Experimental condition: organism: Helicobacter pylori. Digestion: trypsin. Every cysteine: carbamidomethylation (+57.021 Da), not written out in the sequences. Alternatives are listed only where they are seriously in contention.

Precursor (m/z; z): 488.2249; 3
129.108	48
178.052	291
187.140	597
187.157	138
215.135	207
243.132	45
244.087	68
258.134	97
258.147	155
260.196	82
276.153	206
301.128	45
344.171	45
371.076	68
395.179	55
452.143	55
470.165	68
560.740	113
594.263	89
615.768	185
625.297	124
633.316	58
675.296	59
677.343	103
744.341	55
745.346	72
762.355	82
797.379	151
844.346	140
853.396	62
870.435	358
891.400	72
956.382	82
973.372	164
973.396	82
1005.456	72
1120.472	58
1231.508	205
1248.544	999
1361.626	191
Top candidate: TLENNEENKDEK, probability 99%
Chemical formula: C58H95N17O27
Calculated monoisotopic mass: 1461.6583 Da
Precursor error: -3.7 ppm
Share of listed intensity explained: 56%
Identified fragments: y10+ = 1248.544; a2+ = 187.140; b2+ = 215.135; y2+ = 276.153; y10-NH3+ = 1231.508; y11+ = 1361.626; y10-H2O++ = 615.768; y2-H2O+ = 258.147; b10++ = 594.263; y6+ = 762.355; y7+ = 891.400; y6-NH3+ = 745.346; y8+ = 1005.456; y5+ = 633.316; y6-H2O+ = 744.341; internal LE = 243.132